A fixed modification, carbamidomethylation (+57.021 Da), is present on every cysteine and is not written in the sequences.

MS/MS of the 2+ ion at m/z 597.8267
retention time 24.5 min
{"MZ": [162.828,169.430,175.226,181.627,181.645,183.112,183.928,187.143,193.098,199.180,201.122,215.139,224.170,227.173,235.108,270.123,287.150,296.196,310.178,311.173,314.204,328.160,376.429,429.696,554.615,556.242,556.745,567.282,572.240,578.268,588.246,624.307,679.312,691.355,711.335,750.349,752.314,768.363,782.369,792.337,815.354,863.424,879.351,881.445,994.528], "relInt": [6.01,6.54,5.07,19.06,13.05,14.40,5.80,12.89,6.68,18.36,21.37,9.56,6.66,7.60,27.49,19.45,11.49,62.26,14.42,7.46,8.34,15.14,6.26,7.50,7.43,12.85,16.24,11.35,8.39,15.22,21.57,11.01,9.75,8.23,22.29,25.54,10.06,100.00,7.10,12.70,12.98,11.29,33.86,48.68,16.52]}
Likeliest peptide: VTIIGSGPAAHTA, probability 0.99
Modifications: none; Elemental formula: C52H87N15O17; Calculated monoisotopic mass: 1193.6404 Da; Precursor error: -1.3 ppm; Matched intensity: 55%; Bond coverage: 7 of 12; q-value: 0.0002; Precursor neutral mass: 1193.639 Da; Termini: one end was not made by the enzyme; Order taken from the database: V1-T2, P8-A10, H11-A13
Identified fragments:
- y3, 328.160
- y6, 567.282
- y7, 624.307
- y8, 711.335
- y9, 768.363
- y10, 881.445
- y11, 994.528
- b2, 201.122
- b3, 314.204
- y9-H2O, 750.349
- y10-H2O, 863.424
- b2-H2O, 183.112
- b3-H2O, 296.196
- int TI-CO, 187.143
- int II-CO, 199.180
- int TI, 215.139
- int II, 227.173

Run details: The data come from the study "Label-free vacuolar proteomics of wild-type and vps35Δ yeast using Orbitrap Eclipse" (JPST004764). Material from Saccharomyces cerevisiae was analysed. Sample details: strain: BY4741; material: isolated vacuoles; genotype: wild type; time: stationary phase. Protease: trypsin. Note that the data were acquired on Orbitrap Eclipse with HCD fragmentation.